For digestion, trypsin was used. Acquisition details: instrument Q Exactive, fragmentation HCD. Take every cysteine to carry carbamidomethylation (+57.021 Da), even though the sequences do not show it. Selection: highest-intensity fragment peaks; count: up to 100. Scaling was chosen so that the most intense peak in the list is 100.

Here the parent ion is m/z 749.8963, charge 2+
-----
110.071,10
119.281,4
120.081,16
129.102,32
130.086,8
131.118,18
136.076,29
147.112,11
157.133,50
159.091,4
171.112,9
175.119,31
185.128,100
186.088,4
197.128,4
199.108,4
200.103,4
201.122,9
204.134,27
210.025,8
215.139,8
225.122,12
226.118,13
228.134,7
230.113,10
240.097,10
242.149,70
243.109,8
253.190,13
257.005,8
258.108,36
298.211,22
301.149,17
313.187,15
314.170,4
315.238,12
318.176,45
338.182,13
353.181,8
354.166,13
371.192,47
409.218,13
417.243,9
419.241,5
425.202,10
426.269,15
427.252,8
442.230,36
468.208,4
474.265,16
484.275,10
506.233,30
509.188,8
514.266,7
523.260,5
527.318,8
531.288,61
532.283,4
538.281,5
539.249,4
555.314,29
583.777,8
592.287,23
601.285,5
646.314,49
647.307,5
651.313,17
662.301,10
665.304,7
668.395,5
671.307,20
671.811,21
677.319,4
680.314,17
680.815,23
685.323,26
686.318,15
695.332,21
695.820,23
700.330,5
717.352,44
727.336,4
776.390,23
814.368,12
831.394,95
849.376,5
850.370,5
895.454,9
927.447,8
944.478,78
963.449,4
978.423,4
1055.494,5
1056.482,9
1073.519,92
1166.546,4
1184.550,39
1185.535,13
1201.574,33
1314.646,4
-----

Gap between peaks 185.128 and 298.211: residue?
They sit 113.083 apart, and that matches leucine or isoleucine (L/I) (residue mass 113.084).

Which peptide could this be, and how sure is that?
LAIQEINAN(+0.98)GGVNGK 0.99

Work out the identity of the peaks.
129.102 [y1-H2O] | 130.086 [y1-NH3] | 147.112 [y1] | 157.133 [a2] | 185.128 [b2] | 186.088 [int. NA] | 204.134 [y2] | 228.134 [int. IN] | 230.113 [int. QE-CO] | 240.097 [int. QE-H2O] | 242.149 [int. IQ] | 258.108 [int. QE] | 298.211 [b3] | 301.149 [y3-NH3] | 313.187 [int. AIQ] | 318.176 [y3] | 353.181 [int. IQE-H2O] | 371.192 [int. IQE] | 417.243 [y4] | 426.269 [b4] | 442.230 [int. AIQE] | 474.265 [y5] | 484.275 [int. IQEI] | 514.266 [y6-NH3] | 527.318 [a5] | 531.288 [y6] | 538.281 [b5-NH3] | 555.314 [b5] | 592.287 [y12-H2O(2+)] | 646.314 [y7] | 668.395 [b6] | 700.330 [y8-NH3] | 717.352 [y8] | 814.368 [y9-NH3] | 831.394 [y9] | 927.447 [y10-NH3] | 944.478 [y10] | 1056.482 [y11-NH3] | 1073.519 [y11] | 1184.550 [y12-NH3] | 1201.574 [y12]

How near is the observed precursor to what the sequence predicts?
m/z calculated: 749.8966. Resulting error: -0.4 ppm.